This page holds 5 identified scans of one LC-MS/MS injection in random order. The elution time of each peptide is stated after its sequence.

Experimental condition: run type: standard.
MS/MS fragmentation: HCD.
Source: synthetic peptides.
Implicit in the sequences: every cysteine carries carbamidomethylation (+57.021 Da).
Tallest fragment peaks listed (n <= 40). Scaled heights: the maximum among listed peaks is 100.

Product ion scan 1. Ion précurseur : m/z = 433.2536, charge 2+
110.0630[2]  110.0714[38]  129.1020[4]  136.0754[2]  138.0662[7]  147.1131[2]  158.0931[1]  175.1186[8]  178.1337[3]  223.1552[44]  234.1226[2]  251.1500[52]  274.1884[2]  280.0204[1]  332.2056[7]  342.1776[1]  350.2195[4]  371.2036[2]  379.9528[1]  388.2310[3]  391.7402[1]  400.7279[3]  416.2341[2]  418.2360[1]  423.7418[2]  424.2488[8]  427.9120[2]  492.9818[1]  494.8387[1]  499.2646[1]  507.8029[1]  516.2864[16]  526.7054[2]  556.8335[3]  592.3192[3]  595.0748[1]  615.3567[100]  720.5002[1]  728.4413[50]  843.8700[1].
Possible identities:
* HLVQNVR, probability 0.99
Annotation:
110.0630[2](?)  110.0714[38](H immonium)  129.1020[4](?)  136.0754[2](?)  138.0662[7](?)  147.1131[2](?)  158.0931[1](y1-NH3)  175.1186[8](y1)  178.1337[3](?)  223.1552[44](a2)  234.1226[2](?)  251.1500[52](b2)  274.1884[2](y2)  280.0204[1](?)  332.2056[7](b3-H2O)  342.1776[1](internal VQN)  350.2195[4](b3)  371.2036[2](y3-NH3)  379.9528[1](?)  388.2310[3](y3)  391.7402[1](?)  400.7279[3](?)  416.2341[2](?)  418.2360[1](?)  423.7418[2](?)  424.2488[8](p-H2O^2)  427.9120[2](?)  492.9818[1](?)  494.8387[1](?)  499.2646[1](y4-NH3)  507.8029[1](?)  516.2864[16](y4)  526.7054[2](?)  556.8335[3](?)  592.3192[3](b5)  595.0748[1](?)  615.3567[100](y5)  720.5002[1](?)  728.4413[50](y6)  843.8700[1](?).
Eluted at 16.4 min

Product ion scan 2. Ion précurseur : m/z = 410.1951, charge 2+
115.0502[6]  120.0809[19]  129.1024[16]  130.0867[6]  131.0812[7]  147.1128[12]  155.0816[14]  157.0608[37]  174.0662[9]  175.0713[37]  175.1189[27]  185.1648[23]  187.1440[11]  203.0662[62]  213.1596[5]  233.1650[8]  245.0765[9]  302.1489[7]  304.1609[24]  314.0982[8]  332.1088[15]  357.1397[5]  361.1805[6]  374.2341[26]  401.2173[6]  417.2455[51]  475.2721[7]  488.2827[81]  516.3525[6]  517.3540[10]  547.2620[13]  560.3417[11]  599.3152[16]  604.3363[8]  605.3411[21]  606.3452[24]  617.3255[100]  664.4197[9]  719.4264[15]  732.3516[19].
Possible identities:
* SDEALER, probability 0.99
Annotation:
115.0502[6](?)  120.0809[19](?)  129.1024[16](?)  130.0867[6](?)  131.0812[7](?)  147.1128[12](?)  155.0816[14](?)  157.0608[37](?)  174.0662[9](?)  175.0713[37](a2)  175.1189[27](y1)  185.1648[23](?)  187.1440[11](?)  203.0662[62](b2)  213.1596[5](?)  233.1650[8](?)  245.0765[9](internal DE)  302.1489[7](?)  304.1609[24](y2)  314.0982[8](b3-H2O)  332.1088[15](b3)  357.1397[5](?)  361.1805[6](?)  374.2341[26](?)  401.2173[6](?)  417.2455[51](y3)  475.2721[7](?)  488.2827[81](y4)  516.3525[6](?)  517.3540[10](?)  547.2620[13](?)  560.3417[11](?)  599.3152[16](y5-H2O)  604.3363[8](?)  605.3411[21](?)  606.3452[24](?)  617.3255[100](y5)  664.4197[9](?)  719.4264[15](?)  732.3516[19](y6).
Eluted at 23.7 min

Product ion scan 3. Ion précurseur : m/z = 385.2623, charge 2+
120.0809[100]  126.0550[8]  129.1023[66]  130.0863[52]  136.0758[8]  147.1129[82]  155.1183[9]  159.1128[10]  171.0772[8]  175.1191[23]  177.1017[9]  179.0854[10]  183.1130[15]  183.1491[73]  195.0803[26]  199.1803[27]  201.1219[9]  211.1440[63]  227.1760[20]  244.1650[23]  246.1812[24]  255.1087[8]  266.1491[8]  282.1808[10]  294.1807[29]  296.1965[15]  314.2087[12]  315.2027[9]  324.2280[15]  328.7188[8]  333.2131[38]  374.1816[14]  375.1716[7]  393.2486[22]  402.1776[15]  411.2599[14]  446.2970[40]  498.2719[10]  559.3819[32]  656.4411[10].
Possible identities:
* LPLLSVK, probability 0.99
Annotation:
120.0809[100](?)  126.0550[8](?)  129.1023[66](y1-H2O)  130.0863[52](y1-NH3)  136.0758[8](?)  147.1129[82](y1)  155.1183[9](?)  159.1128[10](?)  171.0772[8](?)  175.1191[23](?)  177.1017[9](?)  179.0854[10](?)  183.1130[15](internal LS-H2O)  183.1491[73](a2)  195.0803[26](?)  199.1803[27](internal LL-CO)  201.1219[9](internal LS)  211.1440[63](b2)  227.1760[20](internal LL)  244.1650[23](?)  246.1812[24](y2)  255.1087[8](?)  266.1491[8](?)  282.1808[10](?)  294.1807[29](?)  296.1965[15](internal LLS-H2O)  314.2087[12](internal LLS)  315.2027[9](y3-H2O)  324.2280[15](b3)  328.7188[8](y6^2)  333.2131[38](y3)  374.1816[14](?)  375.1716[7](?)  393.2486[22](?)  402.1776[15](?)  411.2599[14](internal PLLS)  446.2970[40](y4)  498.2719[10](?)  559.3819[32](y5)  656.4411[10](?).
Eluted at 38.7 min

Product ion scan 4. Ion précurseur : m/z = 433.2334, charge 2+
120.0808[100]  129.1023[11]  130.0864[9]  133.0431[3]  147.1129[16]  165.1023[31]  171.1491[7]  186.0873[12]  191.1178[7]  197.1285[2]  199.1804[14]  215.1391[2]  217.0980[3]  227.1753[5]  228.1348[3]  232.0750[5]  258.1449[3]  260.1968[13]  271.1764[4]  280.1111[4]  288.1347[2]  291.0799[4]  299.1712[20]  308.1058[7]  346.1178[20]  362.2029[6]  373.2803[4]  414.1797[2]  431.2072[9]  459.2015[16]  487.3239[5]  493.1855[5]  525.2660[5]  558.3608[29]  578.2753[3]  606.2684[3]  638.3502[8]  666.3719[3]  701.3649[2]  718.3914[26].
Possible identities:
* FCANIIK, probability 0.99
Annotation:
120.0808[100](F immonium)  129.1023[11](y1-H2O)  130.0864[9](y1-NH3)  133.0431[3](C(cam) immonium)  147.1129[16](y1)  165.1023[31](?)  171.1491[7](?)  186.0873[12](internal AN)  191.1178[7](?)  197.1285[2](?)  199.1804[14](internal II-CO)  215.1391[2](?)  217.0980[3](?)  227.1753[5](internal II)  228.1348[3](internal NI)  232.0750[5](internal CA)  258.1449[3](?)  260.1968[13](y2)  271.1764[4](?)  280.1111[4](a2)  288.1347[2](?)  291.0799[4](?)  299.1712[20](internal ANI)  308.1058[7](b2)  346.1178[20](internal CAN)  362.2029[6](?)  373.2803[4](y3)  414.1797[2](?)  431.2072[9](?)  459.2015[16](internal CANI)  487.3239[5](y4)  493.1855[5](b4)  525.2660[5](?)  558.3608[29](y5)  578.2753[3](a5)  606.2684[3](b5)  638.3502[8](?)  666.3719[3](?)  701.3649[2](y6-NH3)  718.3914[26](y6).
Eluted at 30.4 min

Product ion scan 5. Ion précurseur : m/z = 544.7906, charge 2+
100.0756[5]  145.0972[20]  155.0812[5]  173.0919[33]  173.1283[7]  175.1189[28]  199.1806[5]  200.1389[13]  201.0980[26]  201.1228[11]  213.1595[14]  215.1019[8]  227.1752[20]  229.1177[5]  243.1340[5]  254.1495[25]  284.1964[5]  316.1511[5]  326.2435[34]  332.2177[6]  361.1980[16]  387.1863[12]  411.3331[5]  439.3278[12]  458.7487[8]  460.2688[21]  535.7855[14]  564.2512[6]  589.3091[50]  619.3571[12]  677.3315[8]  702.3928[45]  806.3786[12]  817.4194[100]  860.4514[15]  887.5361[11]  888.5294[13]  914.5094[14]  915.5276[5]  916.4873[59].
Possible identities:
* ATVDLEVWR, probability 0.99
Annotation:
100.0756[5](?)  145.0972[20](a2)  155.0812[5](b2-H2O)  173.0919[33](b2)  173.1283[7](internal TV-CO)  175.1189[28](y1)  199.1806[5](?)  200.1389[13](?)  201.0980[26](?)  201.1228[11](internal TV)  213.1595[14](?)  215.1019[8](internal VD)  227.1752[20](?)  229.1177[5](internal DL)  243.1340[5](internal LE)  254.1495[25](b3-H2O)  284.1964[5](?)  316.1511[5](internal TVD)  326.2435[34](?)  332.2177[6](?)  361.1980[16](y2)  387.1863[12](b4)  411.3331[5](?)  439.3278[12](?)  458.7487[8](y7^2)  460.2688[21](y3)  535.7855[14](p-H2O^2)  564.2512[6](?)  589.3091[50](y4)  619.3571[12](?)  677.3315[8](?)  702.3928[45](y5)  806.3786[12](?)  817.4194[100](y6)  860.4514[15](?)  887.5361[11](?)  888.5294[13](?)  914.5094[14](?)  915.5276[5](?)  916.4873[59](y7).
Eluted at 40.3 min